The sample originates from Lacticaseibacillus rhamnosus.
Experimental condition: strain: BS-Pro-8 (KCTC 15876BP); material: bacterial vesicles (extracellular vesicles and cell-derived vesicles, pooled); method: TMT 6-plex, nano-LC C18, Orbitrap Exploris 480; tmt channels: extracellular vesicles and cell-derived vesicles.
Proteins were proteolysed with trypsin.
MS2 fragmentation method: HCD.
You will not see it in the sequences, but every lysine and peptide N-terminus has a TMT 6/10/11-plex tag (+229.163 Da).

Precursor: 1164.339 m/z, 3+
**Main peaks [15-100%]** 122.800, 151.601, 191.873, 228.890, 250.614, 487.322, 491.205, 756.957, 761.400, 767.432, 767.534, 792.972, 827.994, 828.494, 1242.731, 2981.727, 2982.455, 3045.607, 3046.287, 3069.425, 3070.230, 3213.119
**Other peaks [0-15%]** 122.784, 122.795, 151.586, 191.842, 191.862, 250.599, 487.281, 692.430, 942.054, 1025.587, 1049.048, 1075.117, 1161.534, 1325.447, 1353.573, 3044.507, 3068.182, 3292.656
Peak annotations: 1242.731: y9, 692.430: b9(2+), 756.957: b10(2+) +E, 827.994: b12(2+) +AA, 828.494: b12(2+)+i
Peptide matches:
- LSETAKPVVEAAPEPAVTPQLEQLSAK [tentative]